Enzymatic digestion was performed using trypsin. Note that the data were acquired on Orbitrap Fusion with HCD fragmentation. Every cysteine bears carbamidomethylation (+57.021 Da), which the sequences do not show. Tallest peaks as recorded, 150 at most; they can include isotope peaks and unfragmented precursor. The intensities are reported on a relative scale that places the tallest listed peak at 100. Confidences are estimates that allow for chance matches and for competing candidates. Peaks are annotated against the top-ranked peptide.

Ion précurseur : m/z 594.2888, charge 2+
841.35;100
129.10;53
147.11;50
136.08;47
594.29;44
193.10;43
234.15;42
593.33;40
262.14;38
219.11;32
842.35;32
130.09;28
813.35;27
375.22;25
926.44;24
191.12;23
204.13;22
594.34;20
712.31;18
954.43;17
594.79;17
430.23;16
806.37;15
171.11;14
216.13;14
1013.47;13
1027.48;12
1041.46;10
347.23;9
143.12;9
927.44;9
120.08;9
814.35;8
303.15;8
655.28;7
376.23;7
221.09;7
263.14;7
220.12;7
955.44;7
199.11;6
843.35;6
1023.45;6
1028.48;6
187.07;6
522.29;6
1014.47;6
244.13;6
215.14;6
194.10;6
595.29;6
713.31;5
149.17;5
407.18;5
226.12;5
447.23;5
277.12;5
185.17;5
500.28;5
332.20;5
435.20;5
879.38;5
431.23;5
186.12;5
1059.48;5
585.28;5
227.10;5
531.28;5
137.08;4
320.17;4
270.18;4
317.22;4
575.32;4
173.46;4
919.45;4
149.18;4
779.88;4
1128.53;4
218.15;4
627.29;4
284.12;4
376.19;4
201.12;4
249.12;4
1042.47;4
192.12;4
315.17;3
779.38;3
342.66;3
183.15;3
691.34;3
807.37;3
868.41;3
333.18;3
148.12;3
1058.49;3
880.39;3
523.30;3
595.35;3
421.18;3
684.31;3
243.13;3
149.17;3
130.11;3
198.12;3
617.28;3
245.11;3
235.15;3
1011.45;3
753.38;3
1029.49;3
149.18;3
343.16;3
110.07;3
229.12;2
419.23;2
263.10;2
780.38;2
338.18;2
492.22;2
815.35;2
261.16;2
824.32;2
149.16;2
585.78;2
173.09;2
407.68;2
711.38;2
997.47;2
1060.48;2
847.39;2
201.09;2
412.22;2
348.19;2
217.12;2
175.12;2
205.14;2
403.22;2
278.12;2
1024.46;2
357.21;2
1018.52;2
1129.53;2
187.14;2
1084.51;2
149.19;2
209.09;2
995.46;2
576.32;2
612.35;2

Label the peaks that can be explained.
147.11 y1+ +K, 234.15 y2+ +S, 347.23 y3+ +L, 753.38 y7+, 868.41 y8+ +D, 320.17 b2+ +YR, 435.20 b3+ +D, 492.22 b4+ +G, 655.28 b5+ +Y, 712.31 b6+ +G, 841.35 b7+ +E, 421.18 b7++, 954.43 b8+ +L, 1041.46 b9+ +S, 129.10 y1-H2O+, 130.09 y1-NH3+, 216.13 y2-H2O+, 217.12 y2-NH3+, 303.15 b2-NH3+, 824.32 b7-NH3+, 1023.45 b9-H2O+, 627.29 a5+, 684.31 a6+, 813.35 a7+, 926.44 a8+, 1013.47 a9+, 585.28 prec-H2O++, 594.29 prec++, 278.12 internal GYG, 136.08 immonium Y, 130.11 y1-H2O+ isotope, 137.08 immonium Y isotope, 148.12 y1+ isotope, 235.15 y2+ isotope, 585.78 prec-H2O++ isotope, 594.79 prec++ isotope, 595.29 prec++ 2nd isotope, 713.31 b6+ isotope, 814.35 a7+ isotope, 815.35 a7+ 2nd isotope, 842.35 b7+ isotope, 843.35 b7+ 2nd isotope, 927.44 a8+ isotope, 955.44 b8+ isotope, 1014.47 a9+ isotope, 1024.46 b9-H2O+ isotope, 1042.47 b9+ isotope

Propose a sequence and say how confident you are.
YRDGYGELSK
Confidence: very strong

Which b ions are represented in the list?
b2, b3, b4, b5, b6, b7, b8 and b9.